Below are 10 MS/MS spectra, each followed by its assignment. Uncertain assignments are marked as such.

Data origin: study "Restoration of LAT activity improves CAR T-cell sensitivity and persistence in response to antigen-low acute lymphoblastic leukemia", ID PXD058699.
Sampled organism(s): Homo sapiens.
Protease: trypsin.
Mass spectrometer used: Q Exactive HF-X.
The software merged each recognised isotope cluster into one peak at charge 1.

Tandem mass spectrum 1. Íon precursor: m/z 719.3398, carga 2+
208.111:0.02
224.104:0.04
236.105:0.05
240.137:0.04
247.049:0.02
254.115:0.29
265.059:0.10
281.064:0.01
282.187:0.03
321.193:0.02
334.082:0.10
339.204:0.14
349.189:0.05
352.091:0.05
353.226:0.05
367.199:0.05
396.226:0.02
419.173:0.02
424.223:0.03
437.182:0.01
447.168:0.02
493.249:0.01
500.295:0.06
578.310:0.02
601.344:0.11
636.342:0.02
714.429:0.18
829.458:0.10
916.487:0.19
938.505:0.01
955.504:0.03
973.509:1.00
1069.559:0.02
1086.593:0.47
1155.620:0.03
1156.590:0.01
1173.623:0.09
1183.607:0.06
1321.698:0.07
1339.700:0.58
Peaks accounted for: [(282.187, "y2 +TR(+6)"), (353.226, "y3 +A"), (500.295, "y4 +F"), (601.344, "y5 +T"), (714.429, "y6 +L"), (829.458, "y7 +D"), (916.487, "y8 +S"), (973.509, "y9 +G"), (1086.593, "y10 +L"), (1173.623, "y11 +S"), (265.059, "b2 +S(ph)P"), (352.091, "b3 +S"), (955.504, "y9-H2O"), (1069.559, "y10-NH3"), (1155.620, "y11-H2O"), (1156.590, "y11-NH3"), (578.310, "y11-H2O++"), (247.049, "b2-H2O"), (254.115, "b3-H3PO4"), (334.082, "b3-H2O"), (367.199, "b4-H3PO4"), (447.168, "b4-H2O"), (424.223, "b5-H3PO4")]
Likeliest peptide: S(ph)PSLGSDLTFATR(+6)
Confidence in the match: 99%
Other candidates: none close
Modifications: phosphorylation on S1 and a heavy SILAC label on R13; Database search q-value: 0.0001; Protein match: Beta-2-syntrophin (SNTB2, Q13425); Species: Homo sapiens

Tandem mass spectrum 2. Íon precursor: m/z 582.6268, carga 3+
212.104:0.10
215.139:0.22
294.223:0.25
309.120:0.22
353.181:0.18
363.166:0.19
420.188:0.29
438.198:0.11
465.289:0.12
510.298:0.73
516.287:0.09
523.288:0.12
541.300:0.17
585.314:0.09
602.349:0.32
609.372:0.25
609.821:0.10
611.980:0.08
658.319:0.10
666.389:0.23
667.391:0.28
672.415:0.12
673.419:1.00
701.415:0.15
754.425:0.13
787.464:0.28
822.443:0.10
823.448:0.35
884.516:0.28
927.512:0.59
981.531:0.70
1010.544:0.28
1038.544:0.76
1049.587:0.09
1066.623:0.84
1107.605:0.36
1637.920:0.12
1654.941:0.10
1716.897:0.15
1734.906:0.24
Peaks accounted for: [(294.223, "y2 +LR(+6)"), (465.289, "y4 +NG"), (602.349, "y5 +H"), (701.415, "y6 +V"), (927.512, "y8 +PE"), (541.300, "b5"), (1010.544, "y9-H3PO4"), (1107.605, "y10-H3PO4"), (658.319, "y11-H2O++"), (523.288, "b5-H2O")]
Likeliest peptide: TPTLQPT(ph)PEVHNGLR(+6)
Confidence in the match: 95%
Other candidates: none close
Modifications: phosphorylation on T7 and a heavy SILAC label on R15; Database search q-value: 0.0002

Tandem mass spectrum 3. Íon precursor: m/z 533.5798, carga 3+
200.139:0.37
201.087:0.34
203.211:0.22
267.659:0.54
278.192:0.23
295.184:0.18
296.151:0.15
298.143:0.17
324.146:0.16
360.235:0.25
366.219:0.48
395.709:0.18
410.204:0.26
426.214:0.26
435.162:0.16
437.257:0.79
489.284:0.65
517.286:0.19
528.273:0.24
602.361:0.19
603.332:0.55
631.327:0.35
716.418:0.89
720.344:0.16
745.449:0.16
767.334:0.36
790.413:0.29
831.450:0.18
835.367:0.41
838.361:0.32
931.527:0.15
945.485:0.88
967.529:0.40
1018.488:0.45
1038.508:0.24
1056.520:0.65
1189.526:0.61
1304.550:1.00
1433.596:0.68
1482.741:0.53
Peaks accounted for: [(295.184, "y2 +NR(+6)"), (366.219, "y3 +A"), (437.257, "y4 +A"), (267.659, "y5++ +P"), (1304.550, "b13"), (517.286, "y5-NH3"), (603.332, "y6-H3PO4"), (716.418, "y7-H3PO4"), (831.450, "y8-H3PO4"), (945.485, "y10-H3PO4"), (410.204, "b4-H2O"), (767.334, "b8-H2O"), (200.139, "a2"), (201.087, "AE internal")]
Likeliest peptide: QVAEQGGDLS(ph)PAANR(+6)
Confidence in the match: 99%
Other candidates: none close
Modifications: phosphorylation on S10 and a heavy SILAC label on R15; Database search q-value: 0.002; Protein match: Serine/threonine-protein kinase 10 (STK10, O94804); Species: Homo sapiens

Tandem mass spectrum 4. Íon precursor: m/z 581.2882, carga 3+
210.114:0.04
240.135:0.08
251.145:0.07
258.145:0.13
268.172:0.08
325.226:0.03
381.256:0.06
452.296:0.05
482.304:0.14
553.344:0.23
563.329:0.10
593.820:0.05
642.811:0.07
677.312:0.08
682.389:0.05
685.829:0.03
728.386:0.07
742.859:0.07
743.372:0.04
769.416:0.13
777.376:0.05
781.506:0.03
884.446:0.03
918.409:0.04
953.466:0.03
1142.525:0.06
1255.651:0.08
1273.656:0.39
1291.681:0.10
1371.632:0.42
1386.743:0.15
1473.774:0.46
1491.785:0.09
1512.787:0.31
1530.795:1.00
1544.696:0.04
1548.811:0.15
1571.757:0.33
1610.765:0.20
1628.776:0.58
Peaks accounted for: [(268.172, "y2 +SR(+6)"), (381.256, "y3 +I"), (482.304, "y4 +T"), (553.344, "y5 +A"), (682.389, "y6 +E"), (769.416, "y7 +S"), (884.446, "y8 +D"), (642.811, "y11++ +AR(+6)S(ph)"), (1371.632, "y12 +S"), (742.859, "y13++ +L"), (1571.757, "y14 +S"), (1628.776, "y15 +G"), (258.145, "b3 +LGS"), (251.145, "y2-NH3"), (953.466, "y9-H3PO4"), (593.820, "y11-H3PO4++"), (1273.656, "y12-H3PO4"), (677.312, "y12-H2O++"), (1386.743, "y13-H3PO4"), (1473.774, "y14-H3PO4"), (777.376, "y14-H2O++"), (1530.795, "y15-H3PO4"), (1610.765, "y15-H2O"), (240.135, "b3-H2O"), (1544.696, "b15-NH3")]
Likeliest peptide: LGSLSAR(+6)S(ph)DSEATISR(+6)
Confidence in the match: 98%
Other candidates: none close
Modifications: a heavy SILAC label on R7, phosphorylation on S8 and a heavy SILAC label on R16; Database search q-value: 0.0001; Protein match: Centrosomal protein of 170 kDa (CEP170, Q5SW79); Species: Homo sapiens

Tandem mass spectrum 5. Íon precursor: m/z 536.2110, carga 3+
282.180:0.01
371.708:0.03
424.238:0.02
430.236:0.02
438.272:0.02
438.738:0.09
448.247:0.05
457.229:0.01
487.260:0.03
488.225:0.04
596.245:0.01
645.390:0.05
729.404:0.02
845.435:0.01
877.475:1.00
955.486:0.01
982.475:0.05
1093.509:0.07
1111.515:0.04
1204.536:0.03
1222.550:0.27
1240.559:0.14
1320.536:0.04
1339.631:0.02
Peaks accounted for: [(729.404, "y5"), (457.229, "y7-H3PO4++")]
Likeliest peptide: AVEES(ph)S(ph)DEER(+6)QR(+6)
Confidence in the match: 60%
Other candidates: none close

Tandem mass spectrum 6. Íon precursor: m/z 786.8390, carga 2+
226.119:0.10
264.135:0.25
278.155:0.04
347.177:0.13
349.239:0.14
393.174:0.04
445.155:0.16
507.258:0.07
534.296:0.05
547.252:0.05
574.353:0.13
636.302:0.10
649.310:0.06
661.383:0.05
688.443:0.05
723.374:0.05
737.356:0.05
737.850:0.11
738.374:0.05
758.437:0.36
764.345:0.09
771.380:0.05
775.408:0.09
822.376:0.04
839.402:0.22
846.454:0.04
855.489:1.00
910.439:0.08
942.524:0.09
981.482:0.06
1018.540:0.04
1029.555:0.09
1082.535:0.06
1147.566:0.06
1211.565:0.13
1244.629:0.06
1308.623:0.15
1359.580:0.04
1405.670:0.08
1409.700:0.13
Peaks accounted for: [(839.402, "y7"), (910.439, "y8 +A"), (981.482, "y9 +A"), (1211.565, "y11 +ET"), (1308.623, "y12 +P"), (1405.670, "y13 +P"), (775.408, "y7-CH4SO"), (822.376, "y7-NH3"), (1147.566, "y11-CH4SO"), (1244.629, "y12-CH4SO"), (264.135, "b3-H3PO4"), (393.174, "b4-H3PO4"), (636.302, "b7-H3PO4"), (737.850, "precursor-H3PO4++")]
Likeliest peptide: S(ph)PPETAAPVEDM(ox)AR(+6)
Confidence in the match: 99%
Other candidates: none close
Modifications: phosphorylation on S1, oxidation on M12 and a heavy SILAC label on R14; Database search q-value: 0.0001

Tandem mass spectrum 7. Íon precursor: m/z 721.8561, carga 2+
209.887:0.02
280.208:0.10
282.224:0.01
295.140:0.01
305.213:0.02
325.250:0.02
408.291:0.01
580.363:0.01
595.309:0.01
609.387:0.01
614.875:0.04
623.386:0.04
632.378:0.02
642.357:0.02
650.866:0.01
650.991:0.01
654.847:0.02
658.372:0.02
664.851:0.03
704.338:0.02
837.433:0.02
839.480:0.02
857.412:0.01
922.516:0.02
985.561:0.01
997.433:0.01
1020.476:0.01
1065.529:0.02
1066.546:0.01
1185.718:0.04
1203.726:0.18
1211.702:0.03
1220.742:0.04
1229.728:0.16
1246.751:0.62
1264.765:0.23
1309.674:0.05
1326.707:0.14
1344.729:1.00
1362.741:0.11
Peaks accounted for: [(280.208, "y2 +VR(+6)"), (623.386, "y5 +LTE"), (325.250, "b2 +R(+6)R(+6)"), (839.480, "y7-H3PO4"), (1020.476, "y8-H3PO4"), (408.291, "b3-H3PO4"), (1065.529, "b8-H3PO4")]
Likeliest peptide: R(+6)R(+6)T(ph)FS(ph)LTEVR(+6)
Confidence in the match: 80%
Other candidates: none close

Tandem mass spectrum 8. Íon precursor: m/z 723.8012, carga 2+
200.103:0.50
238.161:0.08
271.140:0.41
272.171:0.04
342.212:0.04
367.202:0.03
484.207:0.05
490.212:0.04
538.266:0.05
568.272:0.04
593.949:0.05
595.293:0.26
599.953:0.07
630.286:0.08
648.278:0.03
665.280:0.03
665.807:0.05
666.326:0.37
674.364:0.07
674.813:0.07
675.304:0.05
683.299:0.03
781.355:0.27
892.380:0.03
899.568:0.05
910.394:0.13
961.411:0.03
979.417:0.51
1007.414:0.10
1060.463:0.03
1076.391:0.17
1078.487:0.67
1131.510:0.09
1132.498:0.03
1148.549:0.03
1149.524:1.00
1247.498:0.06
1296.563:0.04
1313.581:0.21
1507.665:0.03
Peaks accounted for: [(238.161, "y2 +GR(+6)"), (367.202, "y3 +E"), (538.266, "y5 +GN"), (595.293, "y6 +G"), (666.326, "y7 +A"), (781.355, "y8 +D"), (910.394, "y9 +E"), (1247.498, "y12 +AVS(ph)"), (200.103, "b2 +AQ"), (271.140, "b3 +A"), (892.380, "y9-H2O"), (979.417, "y10-H3PO4"), (490.212, "y10-H3PO4++"), (1078.487, "y11-H3PO4"), (1149.524, "y12-H3PO4"), (568.272, "b6-H3PO4"), (683.299, "b7-H3PO4"), (674.813, "precursor-H3PO4++")]
Likeliest peptide: AQAVS(ph)EDAGGNEGR(+6)
Confidence in the match: 99%
Other candidates: none close
Modifications: phosphorylation on S5 and a heavy SILAC label on R14; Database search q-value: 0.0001; Protein match: Eukaryotic translation initiation factor 3 subunit B (EIF3B, P55884); Species: Homo sapiens

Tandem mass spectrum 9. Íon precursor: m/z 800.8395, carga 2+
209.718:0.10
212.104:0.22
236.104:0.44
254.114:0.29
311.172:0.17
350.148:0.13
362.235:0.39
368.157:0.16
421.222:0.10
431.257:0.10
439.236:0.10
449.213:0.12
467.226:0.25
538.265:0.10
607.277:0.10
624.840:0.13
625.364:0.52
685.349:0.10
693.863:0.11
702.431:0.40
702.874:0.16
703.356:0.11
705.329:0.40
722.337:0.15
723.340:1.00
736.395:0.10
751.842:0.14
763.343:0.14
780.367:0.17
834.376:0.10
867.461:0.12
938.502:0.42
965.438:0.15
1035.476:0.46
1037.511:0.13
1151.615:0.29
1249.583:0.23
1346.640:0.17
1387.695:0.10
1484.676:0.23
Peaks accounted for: [(362.235, "y4"), (723.340, "y7 +PPS(ph)"), (965.438, "y9 +NQ"), (1249.583, "y12 +NVA"), (1346.640, "y13 +P"), (431.257, "y5-H3PO4"), (625.364, "y7-H3PO4"), (705.329, "y7-H2O"), (834.376, "y8-NH3"), (867.461, "y9-H3PO4"), (938.502, "y10-H3PO4"), (1151.615, "y12-H3PO4"), (624.840, "y13-H3PO4++"), (254.114, "b3-H3PO4"), (368.157, "b4-H3PO4"), (467.226, "b5-H3PO4"), (538.265, "b6-H3PO4"), (780.367, "b8-H3PO4"), (751.842, "precursor-H3PO4++"), (212.104, "PN internal"), (311.172, "PNV internal")]
Likeliest peptide: S(ph)SPNVANQPPS(ph)PGGK(+4)
Confidence in the match: 50%
Other candidates: SS(ph)PNVANQPPS(ph)PGGK(+4) 45%
Protein match: Afadin (AFDN, P55196); Species: Homo sapiens

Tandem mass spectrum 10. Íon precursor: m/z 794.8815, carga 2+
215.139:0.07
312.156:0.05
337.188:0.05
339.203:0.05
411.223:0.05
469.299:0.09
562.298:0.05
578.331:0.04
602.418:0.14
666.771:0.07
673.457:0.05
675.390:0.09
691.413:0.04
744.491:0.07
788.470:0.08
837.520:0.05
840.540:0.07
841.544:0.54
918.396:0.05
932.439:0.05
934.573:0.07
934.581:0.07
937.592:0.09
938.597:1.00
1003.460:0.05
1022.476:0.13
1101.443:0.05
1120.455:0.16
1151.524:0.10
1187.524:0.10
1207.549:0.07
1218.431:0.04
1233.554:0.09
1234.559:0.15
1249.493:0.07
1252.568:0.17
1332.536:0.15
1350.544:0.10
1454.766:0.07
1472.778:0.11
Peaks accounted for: [(312.156, "b3-H2O"), (411.223, "b4-H2O"), (215.139, "a2")]
Likeliest peptide: EISVIQHT(ph)SSFEK(+4)
Confidence in the match: 20%
Other candidates: EISVIQHTS(ph)SFEK(+4) 20%; EISVIQHTSS(ph)FEK(+4) 15%; EIS(ph)VIQHTSSFEK(+4) 5%